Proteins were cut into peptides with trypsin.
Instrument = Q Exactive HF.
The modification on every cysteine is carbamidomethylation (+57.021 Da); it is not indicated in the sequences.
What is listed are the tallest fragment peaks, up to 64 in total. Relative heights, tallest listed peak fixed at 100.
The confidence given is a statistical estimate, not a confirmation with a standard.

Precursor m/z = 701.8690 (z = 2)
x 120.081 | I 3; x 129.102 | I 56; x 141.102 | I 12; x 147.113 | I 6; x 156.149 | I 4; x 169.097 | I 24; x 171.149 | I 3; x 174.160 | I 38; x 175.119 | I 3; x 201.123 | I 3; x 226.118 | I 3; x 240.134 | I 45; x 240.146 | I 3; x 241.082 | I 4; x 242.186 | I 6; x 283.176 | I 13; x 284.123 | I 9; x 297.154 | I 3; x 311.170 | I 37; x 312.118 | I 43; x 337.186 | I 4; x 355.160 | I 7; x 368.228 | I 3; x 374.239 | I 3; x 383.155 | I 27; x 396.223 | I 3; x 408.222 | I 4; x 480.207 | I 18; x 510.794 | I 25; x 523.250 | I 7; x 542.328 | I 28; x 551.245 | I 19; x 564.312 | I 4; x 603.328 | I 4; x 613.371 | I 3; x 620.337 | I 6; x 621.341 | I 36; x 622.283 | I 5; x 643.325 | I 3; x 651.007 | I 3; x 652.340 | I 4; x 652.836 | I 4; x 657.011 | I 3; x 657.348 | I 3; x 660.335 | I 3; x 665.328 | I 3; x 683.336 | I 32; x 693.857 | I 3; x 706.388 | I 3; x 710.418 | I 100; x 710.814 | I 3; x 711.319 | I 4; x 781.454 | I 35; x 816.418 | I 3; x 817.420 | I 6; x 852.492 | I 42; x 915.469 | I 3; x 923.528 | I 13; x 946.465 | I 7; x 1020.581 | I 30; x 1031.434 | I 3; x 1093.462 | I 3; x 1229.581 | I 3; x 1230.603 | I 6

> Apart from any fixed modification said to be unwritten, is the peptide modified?
Yes, namely cyclisation to pyroglutamate on the N-terminus.

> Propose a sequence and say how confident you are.
[Gln->pyro-Glu]-QEAAPAAAPAPAAGVK
Probability correct: 99%

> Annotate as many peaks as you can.
y1 147.113
y4 374.239
y6 542.328
y7 613.371
y8 710.418
y9 781.454
y10 852.492
y11 923.528
y12 1020.581
y12 2+ 510.794
b2 241.082
b3 312.118
b4 383.155
b5 480.207
b6 551.245
b7 622.283
y1-H2O 129.102
a3 284.123
a4 355.160
a6 523.250
AP-CO internal 141.102
AP internal 169.097
AAP internal 240.134
PAAG internal 297.154
AAPA internal 311.170
APAP internal 337.186
PAAGV internal 396.223
PAAAP internal 408.222

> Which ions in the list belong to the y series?
y1, y4, y6, y7, y8, y9, y10, y11 and y12.